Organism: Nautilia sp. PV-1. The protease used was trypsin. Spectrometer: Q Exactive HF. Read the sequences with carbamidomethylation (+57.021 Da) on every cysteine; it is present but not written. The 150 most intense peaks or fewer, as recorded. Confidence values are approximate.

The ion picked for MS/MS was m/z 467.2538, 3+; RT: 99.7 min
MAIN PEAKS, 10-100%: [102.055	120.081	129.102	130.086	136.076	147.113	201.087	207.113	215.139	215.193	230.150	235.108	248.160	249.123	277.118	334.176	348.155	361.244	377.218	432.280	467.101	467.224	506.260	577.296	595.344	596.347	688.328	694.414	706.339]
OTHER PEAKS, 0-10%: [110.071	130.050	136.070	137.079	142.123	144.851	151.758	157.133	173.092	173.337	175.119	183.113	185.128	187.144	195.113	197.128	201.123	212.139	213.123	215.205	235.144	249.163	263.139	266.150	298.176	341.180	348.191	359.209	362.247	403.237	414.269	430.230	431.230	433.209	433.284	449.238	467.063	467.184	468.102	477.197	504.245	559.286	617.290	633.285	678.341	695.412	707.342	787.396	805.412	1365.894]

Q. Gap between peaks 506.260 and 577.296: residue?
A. The step is 71.036; alanine (A) has residue mass 71.037 and matches it.

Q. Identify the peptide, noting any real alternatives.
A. TKFEAEVYALTK
Match confidence: 99%

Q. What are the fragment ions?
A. immonium E (102.055) | immonium F (120.081) | y1-H2O (129.102) | y1-NH3 (130.086) | immonium Y (136.076) | immonium Y isotope (137.079) | y1 (147.113) | internal AL-CO (157.133) | internal EA-CO (173.092) | internal AL (185.128) | internal LT-CO (187.144) | internal LT-H2O (197.128) | internal EA (201.087) | internal YA-CO (207.113) | b2-H2O (212.139) | b2-NH3 (213.123) | internal LT (215.139) | b2 (230.150) | internal YA (235.108) | internal VY-CO (235.144) | y2 (248.160) | internal FE-CO (249.123) | y2 isotope (249.163) | internal VY (263.139) | internal FE (277.118) | y5++ (298.176) | internal VYA (334.176) | internal FEA (348.155) | internal YAL (348.191) | b3-H2O (359.209) | y3 (361.244) | y3 isotope (362.247) | b3 (377.218) | y4-H2O (414.269) | y4 (432.280) | y4 isotope (433.284) | internal YALT (449.238) | internal FEAE (477.197) | b4 (506.260) | b5-H2O (559.286) | b5 (577.296) | y5 (595.344) | y5 isotope (596.347) | a6 (678.341) | b6-H2O (688.328) | y6 (694.414) | y6 isotope (695.412) | b6 (706.339) | b6 isotope (707.342) | b7-H2O (787.396) | b7 (805.412)